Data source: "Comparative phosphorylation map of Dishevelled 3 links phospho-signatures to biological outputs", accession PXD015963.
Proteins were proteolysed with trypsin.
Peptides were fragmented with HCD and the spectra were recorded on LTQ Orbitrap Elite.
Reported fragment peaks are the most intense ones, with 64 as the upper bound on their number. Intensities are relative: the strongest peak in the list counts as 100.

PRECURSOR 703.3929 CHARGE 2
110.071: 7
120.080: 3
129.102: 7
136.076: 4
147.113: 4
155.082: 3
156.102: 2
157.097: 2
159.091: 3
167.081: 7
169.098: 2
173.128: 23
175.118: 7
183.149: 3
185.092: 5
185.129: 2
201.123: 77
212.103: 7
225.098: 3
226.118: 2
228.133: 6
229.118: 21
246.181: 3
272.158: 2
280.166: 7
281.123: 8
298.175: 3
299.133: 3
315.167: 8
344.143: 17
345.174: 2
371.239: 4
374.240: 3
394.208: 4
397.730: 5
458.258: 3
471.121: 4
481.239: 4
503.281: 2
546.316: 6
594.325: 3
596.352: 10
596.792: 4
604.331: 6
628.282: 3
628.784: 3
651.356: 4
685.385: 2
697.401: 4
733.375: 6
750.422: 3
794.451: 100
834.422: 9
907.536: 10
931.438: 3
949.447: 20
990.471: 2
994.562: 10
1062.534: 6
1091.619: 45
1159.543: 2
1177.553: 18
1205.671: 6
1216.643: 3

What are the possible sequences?
SLNPSLPTPQPVR
P(correct): 0.99

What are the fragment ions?
y1+ 175.118
y3+ 371.239
y5+ 596.352
y6+ 697.401
y7+ 794.451
y7++ 397.730
y8+ 907.536
y9+ 994.562
y10+ 1091.619
y10++ 546.316
y11+ 1205.671
b2+ 201.123
b3+ 315.167
y12-NH3++ 651.356
b4-H2O+ 394.208
b5-H2O+ 481.239
b6-H2O+ 594.325
a2+ 173.128
internal PS-CO 157.097
internal PS-H2O 167.081
internal PS 185.092
internal NP 212.103
internal PQ 226.118
internal LN 228.133
internal PSL-H2O 280.166
internal NPS-H2O 281.123
internal PSL 298.175
internal NPS 299.133

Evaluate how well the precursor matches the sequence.
The error is -0.9 ppm, given a calculated m/z of 703.3935.

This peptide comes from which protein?
WD repeat-containing protein 3 (WDR3, Q9UNX4), residues 393 to 405.

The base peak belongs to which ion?
You are looking at y7+ at m/z 794.451, which corresponds to the last 7 residues (PTPQPVR), charge 1+.